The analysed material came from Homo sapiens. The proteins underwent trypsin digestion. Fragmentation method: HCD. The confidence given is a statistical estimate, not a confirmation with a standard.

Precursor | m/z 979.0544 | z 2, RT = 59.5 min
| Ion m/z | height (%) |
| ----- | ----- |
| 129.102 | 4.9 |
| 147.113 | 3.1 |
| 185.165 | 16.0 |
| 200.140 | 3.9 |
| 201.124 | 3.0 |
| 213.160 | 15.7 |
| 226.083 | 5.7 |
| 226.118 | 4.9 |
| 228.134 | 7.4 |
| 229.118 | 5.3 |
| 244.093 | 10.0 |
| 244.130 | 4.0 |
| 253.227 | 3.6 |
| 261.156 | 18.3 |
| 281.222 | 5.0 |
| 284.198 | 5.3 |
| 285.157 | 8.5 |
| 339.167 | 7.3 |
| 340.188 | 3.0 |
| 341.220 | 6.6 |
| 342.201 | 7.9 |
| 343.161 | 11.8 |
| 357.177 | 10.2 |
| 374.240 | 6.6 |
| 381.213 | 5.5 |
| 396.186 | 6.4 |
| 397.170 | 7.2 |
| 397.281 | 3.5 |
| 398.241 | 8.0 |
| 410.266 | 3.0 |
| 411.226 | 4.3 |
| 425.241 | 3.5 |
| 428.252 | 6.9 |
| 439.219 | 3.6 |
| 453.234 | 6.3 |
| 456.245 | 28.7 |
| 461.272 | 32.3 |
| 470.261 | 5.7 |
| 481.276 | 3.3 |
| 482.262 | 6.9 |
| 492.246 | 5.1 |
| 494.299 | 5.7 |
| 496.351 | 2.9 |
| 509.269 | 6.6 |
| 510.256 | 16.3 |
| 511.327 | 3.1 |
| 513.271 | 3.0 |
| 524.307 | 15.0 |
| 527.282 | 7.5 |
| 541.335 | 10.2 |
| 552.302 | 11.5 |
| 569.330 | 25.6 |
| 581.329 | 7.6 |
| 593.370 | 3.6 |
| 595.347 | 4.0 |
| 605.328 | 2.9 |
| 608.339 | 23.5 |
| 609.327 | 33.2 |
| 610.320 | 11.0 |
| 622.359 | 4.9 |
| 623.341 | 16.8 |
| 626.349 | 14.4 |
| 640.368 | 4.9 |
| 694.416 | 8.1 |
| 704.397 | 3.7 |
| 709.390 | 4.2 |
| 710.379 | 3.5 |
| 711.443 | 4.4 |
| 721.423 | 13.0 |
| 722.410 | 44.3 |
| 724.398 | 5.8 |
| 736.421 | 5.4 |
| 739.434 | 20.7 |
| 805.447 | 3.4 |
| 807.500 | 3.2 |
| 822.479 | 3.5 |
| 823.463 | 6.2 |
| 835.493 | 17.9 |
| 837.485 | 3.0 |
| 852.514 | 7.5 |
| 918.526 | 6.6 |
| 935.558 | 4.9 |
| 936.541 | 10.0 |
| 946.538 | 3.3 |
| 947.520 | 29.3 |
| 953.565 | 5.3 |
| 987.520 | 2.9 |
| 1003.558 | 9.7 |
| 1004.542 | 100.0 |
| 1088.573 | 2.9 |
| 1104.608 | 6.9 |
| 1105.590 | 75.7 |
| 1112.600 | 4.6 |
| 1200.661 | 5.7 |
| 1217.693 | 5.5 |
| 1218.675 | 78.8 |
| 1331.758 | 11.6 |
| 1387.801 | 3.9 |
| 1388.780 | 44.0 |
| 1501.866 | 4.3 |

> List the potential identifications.
- IVENLGILTGPQ(deam)LFSLNK - high

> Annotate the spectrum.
[(129.102, "y1-H2O"), (147.113, "y1"), (185.165, "a2"), (200.140, "internal NL-CO"), (201.124, "internal SL"), (213.160, "b2"), (226.083, "internal EN-H2O"), (228.134, "internal NL"), (229.118, "internal VE"), (244.093, "internal EN"), (244.130, "y2-NH3"), (261.156, "y2"), (284.198, "internal LGI"), (285.157, "internal NLG"), (339.167, "internal ENL-H2O"), (340.188, "internal PQ(deam)L"), (342.201, "b3"), (343.161, "internal VEN"), (357.177, "internal ENL"), (374.240, "y3"), (397.281, "internal LGIL"), (398.241, "internal NLGI"), (428.252, "a4"), (439.219, "b4-NH3"), (456.245, "b4"), (461.272, "y4"), (541.335, "a5"), (552.302, "b5-NH3"), (569.330, "b5"), (608.339, "y5"), (609.327, "b6-NH3"), (626.349, "b6"), (704.397, "y6-NH3"), (711.443, "a7"), (721.423, "y6"), (722.410, "b7-NH3"), (739.434, "b7"), (835.493, "b8-NH3"), (852.514, "b8"), (935.558, "b9-H2O"), (936.541, "b9-NH3"), (947.520, "y8"), (953.565, "b9"), (987.520, "y9-NH3"), (1004.542, "y9"), (1105.590, "y10"), (1200.661, "y11-H2O"), (1218.675, "y11"), (1331.758, "y12"), (1388.780, "y13"), (1501.866, "y14")]